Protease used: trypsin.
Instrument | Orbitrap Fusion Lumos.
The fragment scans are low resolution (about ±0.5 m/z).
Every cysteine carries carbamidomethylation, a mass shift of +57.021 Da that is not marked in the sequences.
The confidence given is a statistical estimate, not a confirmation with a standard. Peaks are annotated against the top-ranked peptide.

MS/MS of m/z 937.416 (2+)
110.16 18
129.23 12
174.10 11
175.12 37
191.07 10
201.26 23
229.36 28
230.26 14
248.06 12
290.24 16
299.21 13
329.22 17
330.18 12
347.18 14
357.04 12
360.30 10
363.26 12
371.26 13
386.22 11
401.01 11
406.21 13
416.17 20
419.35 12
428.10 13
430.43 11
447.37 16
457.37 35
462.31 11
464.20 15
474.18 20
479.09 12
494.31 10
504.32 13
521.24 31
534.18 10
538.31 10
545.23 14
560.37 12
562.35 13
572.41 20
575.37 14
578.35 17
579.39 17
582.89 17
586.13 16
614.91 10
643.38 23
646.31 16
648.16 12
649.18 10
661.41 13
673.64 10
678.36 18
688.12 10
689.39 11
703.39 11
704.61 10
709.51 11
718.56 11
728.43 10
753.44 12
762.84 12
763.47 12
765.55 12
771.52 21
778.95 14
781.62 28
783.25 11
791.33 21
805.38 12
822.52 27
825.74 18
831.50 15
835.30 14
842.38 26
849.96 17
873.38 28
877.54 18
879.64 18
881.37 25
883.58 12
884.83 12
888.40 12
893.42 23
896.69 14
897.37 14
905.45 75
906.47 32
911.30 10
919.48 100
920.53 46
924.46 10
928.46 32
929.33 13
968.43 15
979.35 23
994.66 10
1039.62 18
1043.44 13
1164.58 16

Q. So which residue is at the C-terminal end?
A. R, that is, arginine.

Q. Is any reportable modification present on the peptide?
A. Yes, record dioxidation on W3 and oxidation on M15.

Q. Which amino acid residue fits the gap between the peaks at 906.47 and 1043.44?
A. Delta = 136.97; match: histidine (H) (residue mass 137.06).

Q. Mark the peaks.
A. 110.16 imm. H | 175.12 y1 | 201.26 a2 | 419.35 a3 | 447.37 b3 | 521.24 y4 | 575.37 b4 | 646.31 b5 | 703.39 b6 | 831.50 b7 | 835.30 y7 | 906.47 y8 | 928.46 precursor-H2O++ | 968.43 b8 | 1039.62 b9 | 1043.44 y9

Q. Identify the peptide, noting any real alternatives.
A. DLW[+31.9898]QAGQHAQADAQM[+15.9949]R - good, 90%

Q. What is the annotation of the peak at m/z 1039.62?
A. The peak at m/z 1039.62 is assigned to b9, which represents the first 9 residues (DLWQAGQHA), charge 1+.